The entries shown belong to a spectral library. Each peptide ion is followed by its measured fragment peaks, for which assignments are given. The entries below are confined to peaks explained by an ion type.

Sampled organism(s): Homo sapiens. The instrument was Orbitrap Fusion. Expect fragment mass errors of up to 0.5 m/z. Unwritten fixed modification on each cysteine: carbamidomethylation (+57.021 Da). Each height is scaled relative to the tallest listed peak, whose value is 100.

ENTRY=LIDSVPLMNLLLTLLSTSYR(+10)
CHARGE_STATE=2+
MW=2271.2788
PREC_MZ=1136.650
m/z|Abund %|Ion
185.10|26|y1
199.19|24|a2
227.13|32|b2
342.13|25|b3
411.21|25|b4-H2O
429.23|15|b4
597.29|15|a6
623.30|20|y5
736.38|14|y6
950.50|21|y8
1063.55|32|y9
1064.62|18|y9 iso1
1176.63|24|y10
1177.67|18|y10 iso1
1403.73|22|y12
1744.86|81|y15
1745.82|100|y15 iso1
Conf.: 0.99

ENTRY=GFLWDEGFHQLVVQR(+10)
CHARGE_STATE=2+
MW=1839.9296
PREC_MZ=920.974
m/z|Abund %|Ion
159.05|89|imm W
177.04|28|a2
185.15|100|y1
205.09|40|b2
313.17|32|y2
318.17|33|b3
412.23|57|y3
486.27|31|b4-H2O
511.31|35|y4
624.35|45|y5
669.36|27|y11++
752.46|53|y6
753.64|29|y6 iso1
762.53|52|y12++
819.16|26|y13++
889.51|70|y7
890.57|23|y7 iso1
1018.55|55|y8-H2O
1036.57|30|y8
1093.54|82|y9
1094.52|39|y9 iso1
1222.60|64|y10
1223.57|30|y10 iso1
1337.61|91|y11
1338.62|58|y11 iso1
1523.67|53|y12
1524.69|31|y12 iso1
Conf.: 0.99

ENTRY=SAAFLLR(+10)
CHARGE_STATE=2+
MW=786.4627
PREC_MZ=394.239
m/z|Abund %|Ion
86.20|22|imm L/I
120.06|63|imm F
131.06|100|a2
159.01|52|b2
167.06|10|y1-H2O
185.13|48|y1
212.08|3|b3-H2O
230.07|7|b3
280.20|18|y2-H2O
298.17|15|y2
411.31|24|y3
412.33|4|y3 iso1
540.32|5|y4-H2O
558.37|38|y4
559.29|7|y4 iso1
629.43|49|y5
630.39|15|y5 iso1
700.40|4|y6
Conf.: 0.99

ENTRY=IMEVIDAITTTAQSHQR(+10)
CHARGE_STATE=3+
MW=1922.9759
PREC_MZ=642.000
m/z|Abund %|Ion
157.10|9|y2++
185.14|28|y1
217.20|87|a2
245.09|28|b2
313.16|12|y2
374.18|18|b3
450.25|9|y3
520.31|9|y9++
537.25|18|y4
538.18|7|y4 iso1
612.46|7|y11++
665.36|17|y5
670.04|9|y12++
726.62|8|y13++
736.43|27|y6
737.42|11|y6 iso1
837.43|26|y7
838.39|17|y7 iso1
938.48|42|y8
939.46|23|y8 iso1
1021.48|8|y9-H2O
1039.52|100|y9
1040.49|68|y9 iso1
1152.61|22|y10
1153.61|20|y10 iso1
1223.60|10|y11
1338.63|19|y12
Conf.: 0.99